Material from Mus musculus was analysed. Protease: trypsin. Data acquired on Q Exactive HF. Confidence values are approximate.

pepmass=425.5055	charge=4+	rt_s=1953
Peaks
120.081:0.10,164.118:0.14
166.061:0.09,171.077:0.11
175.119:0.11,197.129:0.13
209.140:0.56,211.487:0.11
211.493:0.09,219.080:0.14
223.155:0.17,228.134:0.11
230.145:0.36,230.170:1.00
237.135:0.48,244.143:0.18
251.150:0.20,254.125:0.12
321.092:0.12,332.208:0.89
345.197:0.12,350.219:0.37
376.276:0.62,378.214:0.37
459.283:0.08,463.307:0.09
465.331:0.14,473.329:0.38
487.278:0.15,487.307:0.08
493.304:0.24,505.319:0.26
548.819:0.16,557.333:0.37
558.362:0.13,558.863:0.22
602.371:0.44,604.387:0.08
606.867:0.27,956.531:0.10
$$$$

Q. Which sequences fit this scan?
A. HVLHVQLNRPEK(+229.16), confident, 99%

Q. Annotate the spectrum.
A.
376.276: y1
505.319: y2
602.371: y3
493.304: y6++
557.333: y7++
606.867: y8++
237.135: b2
350.219: b3
487.278: b4
244.143: b4++
487.307: y2-H2O
548.819: y7-NH3++
332.208: b3-H2O
209.140: a2
459.283: a4
223.155: int. LH-CO
228.134: int. VQ
251.150: int. LH
230.170: cleaved tag

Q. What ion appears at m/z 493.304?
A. Peak m/z 493.304 -> y6++: the last 6 residues (LNRPEK), charge 2+.

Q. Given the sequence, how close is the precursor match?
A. We calculate m/z 425.5046, so the error is +2.2 ppm.

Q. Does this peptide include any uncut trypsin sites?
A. No missed sites.